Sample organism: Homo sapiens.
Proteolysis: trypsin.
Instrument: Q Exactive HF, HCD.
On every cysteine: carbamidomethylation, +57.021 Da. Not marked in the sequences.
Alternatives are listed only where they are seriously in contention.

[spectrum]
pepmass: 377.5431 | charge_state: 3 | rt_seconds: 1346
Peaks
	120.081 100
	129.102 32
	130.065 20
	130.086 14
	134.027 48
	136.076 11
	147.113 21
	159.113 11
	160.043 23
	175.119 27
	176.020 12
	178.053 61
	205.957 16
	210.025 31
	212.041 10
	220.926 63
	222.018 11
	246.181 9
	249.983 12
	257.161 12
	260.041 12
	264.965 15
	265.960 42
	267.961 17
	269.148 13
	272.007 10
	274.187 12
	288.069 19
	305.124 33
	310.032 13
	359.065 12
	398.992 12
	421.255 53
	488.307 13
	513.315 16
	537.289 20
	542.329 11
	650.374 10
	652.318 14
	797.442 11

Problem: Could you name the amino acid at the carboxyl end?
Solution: R, arginine.

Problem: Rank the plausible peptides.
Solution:
1) FSVFIHQPR 98%

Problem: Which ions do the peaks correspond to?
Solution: 120.081 = F immonium | 175.119 = y1 | 269.148 = y4 2+ | 537.289 = y4 | 650.374 = y5 | 797.442 = y6